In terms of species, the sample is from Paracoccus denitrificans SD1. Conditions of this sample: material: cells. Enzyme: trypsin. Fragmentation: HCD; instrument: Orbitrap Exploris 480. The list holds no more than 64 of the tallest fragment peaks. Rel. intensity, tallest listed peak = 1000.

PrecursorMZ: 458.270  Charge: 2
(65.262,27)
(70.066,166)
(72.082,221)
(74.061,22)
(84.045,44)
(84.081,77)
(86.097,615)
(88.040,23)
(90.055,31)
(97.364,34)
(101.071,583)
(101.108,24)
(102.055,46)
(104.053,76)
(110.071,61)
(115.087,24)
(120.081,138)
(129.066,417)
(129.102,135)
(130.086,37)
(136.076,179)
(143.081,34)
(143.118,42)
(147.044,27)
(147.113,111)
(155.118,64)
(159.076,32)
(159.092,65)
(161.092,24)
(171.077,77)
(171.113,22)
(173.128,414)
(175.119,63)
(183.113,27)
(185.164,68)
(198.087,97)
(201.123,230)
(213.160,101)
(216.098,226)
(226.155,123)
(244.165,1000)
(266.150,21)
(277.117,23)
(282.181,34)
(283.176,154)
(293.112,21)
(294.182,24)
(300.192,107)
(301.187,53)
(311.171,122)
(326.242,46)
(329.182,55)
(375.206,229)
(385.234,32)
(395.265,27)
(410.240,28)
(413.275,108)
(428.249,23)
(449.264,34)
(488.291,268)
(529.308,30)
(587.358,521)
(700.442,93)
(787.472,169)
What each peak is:
147.113: y_1 +K
244.165: y_2 +P
375.206: y_3 +M
488.291: y_4 +L
587.358: y_5 +V
294.182: y_5++
700.442: y_6 +L
787.472: y_7 +S
129.066: b_2 +GA
216.098: b_3 +S
329.182: b_4 +L
428.249: b_5 +V
129.102: y_1-H2O
130.086: y_1-NH3
226.155: y_2-H2O
385.234: y_7-H2O++
198.087: b_3-H2O
311.171: b_4-H2O
410.240: b_5-H2O
101.071: a_2
301.187: a_4
449.264: prec-H2O++
159.076: internal AS
173.128: internal SL-CO
183.113: internal SL-H2O
185.164: internal LV-CO
201.123: internal SL
213.160: internal LV
282.181: internal SLV-H2O
300.192: internal SLV
326.242: internal LVL
413.275: internal SLVL
70.066: imm P
72.082: imm V
84.081: imm K-NH3
86.097: imm L/I
101.108: imm K
104.053: imm M
Best hit: GASLVLMPK
Chance of being right: 0.99
Mods: none
Calculated mass: 914.5259 Da
Share of listed intensity explained: 84%
Precursor neutral mass: 914.525 Da